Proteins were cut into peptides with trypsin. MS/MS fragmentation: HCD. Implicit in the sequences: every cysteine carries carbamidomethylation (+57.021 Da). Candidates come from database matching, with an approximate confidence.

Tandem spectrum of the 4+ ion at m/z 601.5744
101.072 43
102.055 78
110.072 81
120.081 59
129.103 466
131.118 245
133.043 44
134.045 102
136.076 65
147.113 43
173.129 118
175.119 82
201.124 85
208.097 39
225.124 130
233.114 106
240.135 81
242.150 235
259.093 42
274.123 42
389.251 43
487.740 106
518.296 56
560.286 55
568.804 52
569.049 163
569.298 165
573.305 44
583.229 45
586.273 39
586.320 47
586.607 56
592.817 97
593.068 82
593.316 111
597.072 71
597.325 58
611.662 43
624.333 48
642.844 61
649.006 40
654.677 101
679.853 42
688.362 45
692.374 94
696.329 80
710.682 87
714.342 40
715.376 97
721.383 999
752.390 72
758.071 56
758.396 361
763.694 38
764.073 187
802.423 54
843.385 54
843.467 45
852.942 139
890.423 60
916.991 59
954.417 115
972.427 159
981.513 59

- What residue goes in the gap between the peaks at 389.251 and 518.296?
  A gap of 129.045 fits glutamate (E), residue mass 129.043.

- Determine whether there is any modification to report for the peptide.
  No, nothing to report.

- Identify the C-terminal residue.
  Arginine, R.

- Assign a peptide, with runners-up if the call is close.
  IQSLEKTVEQKTKENEELTR
ID confidence: confident

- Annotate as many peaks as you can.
  101.072 (immonium Q), 102.055 (immonium E), 173.129 (int. SL-CO), 175.119 (y1), 201.124 (int. SL), 225.124 (b2-NH3), 242.150 (b2), 259.093 (int. EE), 389.251 (y3), 518.296 (y4), 560.286 (y9++), 573.305 (y19++++), 586.320 (b15+++), 597.072 (parent-H2O++++), 597.325 (parent-H2O++++ isotope), 611.662 (y15+++), 624.333 (y10++), 654.677 (y16+++), 679.853 (y11-NH3++), 688.362 (y11++), 692.374 (y17+++), 721.383 (y18+++), 764.073 (y19+++), 802.423 (y13++), 852.942 (y14++), 890.423 (y7), 916.991 (y15++), 981.513 (y16++)